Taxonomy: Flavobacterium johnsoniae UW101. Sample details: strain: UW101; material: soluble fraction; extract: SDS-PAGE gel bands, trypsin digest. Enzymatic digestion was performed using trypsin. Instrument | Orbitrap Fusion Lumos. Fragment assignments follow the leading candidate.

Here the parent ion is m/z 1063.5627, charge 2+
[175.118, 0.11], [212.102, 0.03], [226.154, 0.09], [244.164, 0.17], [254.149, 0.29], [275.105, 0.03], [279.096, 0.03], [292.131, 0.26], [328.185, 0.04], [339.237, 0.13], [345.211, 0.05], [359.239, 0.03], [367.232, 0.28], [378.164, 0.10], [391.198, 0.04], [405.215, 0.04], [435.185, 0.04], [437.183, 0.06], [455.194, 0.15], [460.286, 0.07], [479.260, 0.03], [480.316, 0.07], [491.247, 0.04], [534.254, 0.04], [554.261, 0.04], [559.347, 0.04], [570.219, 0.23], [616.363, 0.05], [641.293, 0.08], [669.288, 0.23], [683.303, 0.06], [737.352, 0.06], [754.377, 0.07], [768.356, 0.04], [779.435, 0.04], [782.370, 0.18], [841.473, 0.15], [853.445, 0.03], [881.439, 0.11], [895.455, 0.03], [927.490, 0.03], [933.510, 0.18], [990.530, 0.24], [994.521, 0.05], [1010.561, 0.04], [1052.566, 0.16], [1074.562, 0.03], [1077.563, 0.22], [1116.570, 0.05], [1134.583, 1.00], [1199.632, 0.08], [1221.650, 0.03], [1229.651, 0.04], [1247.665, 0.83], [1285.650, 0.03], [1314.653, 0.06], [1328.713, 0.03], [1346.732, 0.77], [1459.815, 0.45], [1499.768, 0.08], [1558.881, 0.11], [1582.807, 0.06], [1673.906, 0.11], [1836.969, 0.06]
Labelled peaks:
y2 +PK 244.16
y3 +T 345.21
y5 +LT 559.35
y6 +G 616.36
y8 +PQ 841.47
y10 +PN 1052.57
y11 +F 1199.63
y12 +D 1314.65
y14 +GK 1499.77
b3 +[Delta:H(2)C(2)]-GGL 254.15
b4 +I 367.23
b5 +L 480.32
b9 927.49
b10 +F 1074.56
b12 +PN 1285.65
y3-NH3 328.19
y15-CH4SO 1582.81
b10-CH4SO 1010.56
b12-CH4SO 1221.65
a3 226.15
a4 339.24
int. KDF 391.20
Assignment: [Delta:H(2)C(2)]-GGLILM[Oxidation]GKDFPNPQGLTTPK
Match probability: 0.85
Runners-up: anything else, probability 0.15
Monoisotopic mass: 2125.1242 Da | Mass error: -6.3 ppm | Intensity explained: 24% | Bonds covered: 12 of 19 | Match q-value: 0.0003 | Source protein: Serine hydroxymethyltransferase (glyA, A5FEF4) | Protein's organism: Flavobacterium johnsoniae | Precursor neutral mass: 2125.111 Da